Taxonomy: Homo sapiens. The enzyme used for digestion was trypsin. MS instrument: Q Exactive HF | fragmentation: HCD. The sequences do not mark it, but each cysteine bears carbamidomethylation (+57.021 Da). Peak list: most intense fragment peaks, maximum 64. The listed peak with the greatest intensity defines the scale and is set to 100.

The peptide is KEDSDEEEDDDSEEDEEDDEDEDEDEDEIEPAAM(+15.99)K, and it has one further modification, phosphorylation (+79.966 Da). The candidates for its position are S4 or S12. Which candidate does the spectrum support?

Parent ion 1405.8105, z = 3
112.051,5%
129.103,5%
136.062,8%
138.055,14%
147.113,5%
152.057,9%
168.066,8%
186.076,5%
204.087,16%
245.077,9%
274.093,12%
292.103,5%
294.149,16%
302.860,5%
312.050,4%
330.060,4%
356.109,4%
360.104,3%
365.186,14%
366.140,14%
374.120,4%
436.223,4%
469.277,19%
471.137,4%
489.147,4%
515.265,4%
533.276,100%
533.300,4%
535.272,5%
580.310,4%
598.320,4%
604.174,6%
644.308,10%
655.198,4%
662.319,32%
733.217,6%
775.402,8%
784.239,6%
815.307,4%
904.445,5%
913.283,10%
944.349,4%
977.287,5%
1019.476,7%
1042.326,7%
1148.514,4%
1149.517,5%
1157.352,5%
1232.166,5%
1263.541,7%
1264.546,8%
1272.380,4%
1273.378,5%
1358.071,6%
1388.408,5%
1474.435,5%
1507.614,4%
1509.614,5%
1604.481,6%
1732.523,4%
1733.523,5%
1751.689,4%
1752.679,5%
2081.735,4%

The site that agrees with b6 at 784.239, b7 at 913.283 and b8 at 1042.326 is S4 and not S12. The modified residue is S4: KEDS(+79.97)DEEEDDDSEEDEEDDEDEDEDEDEIEPAAM(+15.99)K.

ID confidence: confident, 99%
Identified fragments: 129.103 y1-H2O; 147.113 y1; 245.077 int(ED); 294.149 y2; 356.109 int(DEE-H2O); 360.104 int(EDD); 365.186 y3; 374.120 int(DEE); 436.223 y4; 469.277 y5-CH4SO; 489.147 int(EEDD); 533.276 y5; 598.320 y6-CH4SO; 644.308 y6-H2O; 655.198 b5; 662.319 y6; 775.402 y7; 784.239 b6; 815.307 b7-H3PO4; 904.445 y8; 913.283 b7; 944.349 b8-H3PO4; 1019.476 y9; 1042.326 b8; 1148.514 y10; 1149.517 y10+i; 1157.352 b9; 1263.541 y11; 1264.546 y11+i; 1272.380 b10; 1273.378 b10+i; 1474.435 b12; 1507.614 y13; 1732.523 b14; 1733.523 b14+i; 1751.689 y15; 1752.679 y15+i